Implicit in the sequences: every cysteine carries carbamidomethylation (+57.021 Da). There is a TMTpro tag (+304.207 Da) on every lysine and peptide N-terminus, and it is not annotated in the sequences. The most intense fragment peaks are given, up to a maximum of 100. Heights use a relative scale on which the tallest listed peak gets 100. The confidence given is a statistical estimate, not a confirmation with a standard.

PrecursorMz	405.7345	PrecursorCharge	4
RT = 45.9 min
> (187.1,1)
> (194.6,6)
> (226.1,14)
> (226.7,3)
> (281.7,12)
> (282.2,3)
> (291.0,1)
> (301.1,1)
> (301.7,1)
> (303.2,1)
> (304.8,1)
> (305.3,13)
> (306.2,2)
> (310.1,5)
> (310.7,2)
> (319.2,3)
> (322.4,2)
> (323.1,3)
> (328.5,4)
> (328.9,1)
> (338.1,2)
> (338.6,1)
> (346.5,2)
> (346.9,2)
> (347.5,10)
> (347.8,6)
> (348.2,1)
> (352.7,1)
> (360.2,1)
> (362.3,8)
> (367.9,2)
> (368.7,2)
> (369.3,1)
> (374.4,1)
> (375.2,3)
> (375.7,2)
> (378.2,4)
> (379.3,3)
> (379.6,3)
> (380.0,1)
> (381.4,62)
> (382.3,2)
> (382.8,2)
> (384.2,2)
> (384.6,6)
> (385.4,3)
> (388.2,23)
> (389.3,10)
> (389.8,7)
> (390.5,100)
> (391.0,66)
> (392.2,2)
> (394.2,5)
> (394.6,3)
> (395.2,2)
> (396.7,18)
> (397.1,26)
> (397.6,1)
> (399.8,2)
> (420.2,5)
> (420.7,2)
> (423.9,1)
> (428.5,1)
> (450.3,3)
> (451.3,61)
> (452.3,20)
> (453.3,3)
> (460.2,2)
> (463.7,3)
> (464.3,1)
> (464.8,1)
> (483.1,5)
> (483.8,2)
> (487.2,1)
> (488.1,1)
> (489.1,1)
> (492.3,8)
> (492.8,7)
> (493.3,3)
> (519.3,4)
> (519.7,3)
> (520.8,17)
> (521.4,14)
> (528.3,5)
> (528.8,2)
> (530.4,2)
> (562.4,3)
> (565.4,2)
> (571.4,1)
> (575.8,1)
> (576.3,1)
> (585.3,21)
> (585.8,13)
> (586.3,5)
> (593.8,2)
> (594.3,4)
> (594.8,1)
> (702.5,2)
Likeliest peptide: FLHHSGGEK
Reliability: very high, 99%
Mods: only the fixed ones | Calculated monoisotopic mass: 1618.9077 Da | Error: +0.8 ppm | Backbone bonds with an ion: 3 of 8 | Stretches of unproven order: F1-G6
Fragment matches:
y1	451.3
y1^2	226.1
b6^2	492.3
b7^2	520.8
b8^2	585.8
y4^2 or b7^3	347.5
y8^3 or b8^3	390.5

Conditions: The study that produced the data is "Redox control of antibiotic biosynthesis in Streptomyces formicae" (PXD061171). Sample source (organism): Streptomyces formicae. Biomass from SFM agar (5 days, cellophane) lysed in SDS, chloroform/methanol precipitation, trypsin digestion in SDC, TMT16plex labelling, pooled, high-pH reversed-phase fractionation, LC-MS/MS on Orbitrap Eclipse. Digestion was done with trypsin. The instrument was Orbitrap Eclipse, and the fragmentation method was CID. Fragment m/z values are accurate only to about 0.5.